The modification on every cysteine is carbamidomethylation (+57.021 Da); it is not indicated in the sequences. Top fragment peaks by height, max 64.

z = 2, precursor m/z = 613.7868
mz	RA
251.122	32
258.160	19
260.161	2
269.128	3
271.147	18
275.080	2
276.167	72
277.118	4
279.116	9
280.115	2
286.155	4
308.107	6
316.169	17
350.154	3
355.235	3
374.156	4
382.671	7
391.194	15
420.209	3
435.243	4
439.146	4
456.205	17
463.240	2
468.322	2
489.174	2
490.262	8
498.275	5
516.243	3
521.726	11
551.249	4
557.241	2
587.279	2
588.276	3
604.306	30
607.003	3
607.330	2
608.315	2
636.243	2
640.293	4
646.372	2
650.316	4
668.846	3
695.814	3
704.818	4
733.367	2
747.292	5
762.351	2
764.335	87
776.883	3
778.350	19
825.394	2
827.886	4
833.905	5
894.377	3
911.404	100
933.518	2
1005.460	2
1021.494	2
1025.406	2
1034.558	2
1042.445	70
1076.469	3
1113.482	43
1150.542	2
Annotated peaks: 276.167 y2, 391.194 y3, 490.262 y4, 604.306 y5, 764.335 y6, 382.671 y6^2, 911.404 y7, 456.205 y7^2, 1042.445 y8, 521.726 y8^2, 1113.482 y9, 557.241 y9^2, 316.169 b3, 463.240 b4, 587.279 y5-NH3, 374.156 y6-NH3^2, 894.377 y7-NH3, 435.243 a4, 251.122 internal MF-CO, 275.080 internal CN, 279.116 internal MF, 308.107 internal FC, 350.154 internal AMF, 439.146 internal MFC, 489.174 internal CNVD
Assignment: IAMFCNVDTR 0.99
Mods: only the fixed ones | Formula: C51H83N15O16S2 | Precursor mass error: +0.6 ppm | Intensity explained: 78% | Bond coverage: 8 of 9 | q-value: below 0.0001 | Species: Myxococcus xanthus | Residues the ladder does not order: T9-R10
Likely also present: WVFEEENEKVMSEGK/3 at m/z 614.29, with 286.155 b2, 420.209 y4, 551.249 y5, 650.316 y6, 1021.494 y9, 1150.542 y10

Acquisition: Derived from Myxococcus xanthus DK 1622. Recorded for this sample: strain: DK1622 background; material: cells. Protein cleavage by trypsin. The measurements used Orbitrap Exploris 480 as the mass spectrometer and HCD for fragmentation.